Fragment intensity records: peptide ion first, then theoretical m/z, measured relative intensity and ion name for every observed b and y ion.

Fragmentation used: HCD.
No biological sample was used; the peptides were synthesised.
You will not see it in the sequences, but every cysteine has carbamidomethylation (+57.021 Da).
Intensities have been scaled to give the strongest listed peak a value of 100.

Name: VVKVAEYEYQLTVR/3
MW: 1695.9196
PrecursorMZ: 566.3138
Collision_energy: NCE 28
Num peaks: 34
175.119 12 y1
188.121 1 y3++
199.144 13 b2
244.663 3 y4++
274.187 11 y2
308.692 4 y5++
313.697 2 b6++
327.239 3 b3
375.235 56 y3
390.224 17 y6++
395.229 4 b7++
426.307 5 b4
454.745 1 y7++
459.750 10 b8++
488.319 100 y4
497.345 6 b5
536.277 1 y8++
541.282 3 b9++
605.311 2 b10++
616.378 78 y5
626.387 23 b6
712.377 1 b12++
749.899 18 y12++
779.441 62 y6
789.451 19 b7
799.433 5 y13++
908.484 12 y7
918.493 37 b8
1071.547 3 y8
1081.556 6 b9
1200.589 1 y9
1209.615 4 b10
1271.627 2 y10
1370.695 1 y11

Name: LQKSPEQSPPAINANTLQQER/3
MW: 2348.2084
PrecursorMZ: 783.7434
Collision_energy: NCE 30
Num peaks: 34
175.119 12 y1
242.150 26 b2
304.162 6 y2
370.245 5 b3
432.220 11 y3
449.735 3 b8++
457.277 15 b4
498.261 12 b9++
546.788 5 b10++
560.279 21 y4
582.306 15 b11++
638.848 4 b12++
673.363 24 y5
677.857 8 y12++
683.372 4 b6
695.870 4 b13++
726.384 100 y13++
731.388 5 b14++
774.410 22 y6
811.431 7 b7
888.453 43 y7
898.450 26 y16++
898.463 26 b8
959.490 30 y8
959.505 30 b18++
1054.540 6 y19++
1073.533 52 y9
1118.569 3 y20++
1163.605 8 b11
1186.617 13 y10
1257.655 7 y11
1276.690 5 b12
1354.707 18 y12
1451.760 7 y13

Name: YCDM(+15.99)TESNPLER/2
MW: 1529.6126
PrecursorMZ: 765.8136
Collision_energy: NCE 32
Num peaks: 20
175.119 36 y1
304.162 23 y2
324.101 56 b2
417.246 7 y3
439.128 48 b3
514.298 100 y4
546.753 1 y9++
586.164 11 b4
604.267 2 y10++
628.341 35 y5
684.282 10 y11++
687.211 3 b5
715.373 96 y6
816.254 2 b6
844.416 78 y7
945.464 91 y8
1017.329 2 b8
1092.499 26 y9
1207.526 66 y10
1367.557 5 y11

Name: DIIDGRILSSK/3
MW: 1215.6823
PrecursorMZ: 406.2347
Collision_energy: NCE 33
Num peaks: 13
147.113 100 y1
229.118 38 b2
234.145 32 y2
321.177 21 y3
342.202 82 b3
380.737 87 y7++
434.261 4 y4
438.251 51 y8++
494.793 90 y9++
547.345 5 y5
551.335 3 y10++
760.468 21 y7
875.495 57 y8

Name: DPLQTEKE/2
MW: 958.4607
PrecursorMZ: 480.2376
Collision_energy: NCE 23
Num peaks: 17
148.060 43 y1
213.087 43 b2
276.155 31 y2
317.656 1 y5++
326.171 50 b3
374.198 38 y6++
405.198 17 y3
406.711 14 b7++
422.724 92 y7++
454.230 52 b4
506.246 94 y4
555.277 14 b5
634.304 100 y5
684.320 28 b6
747.388 59 y6
812.415 20 b7
844.441 3 y7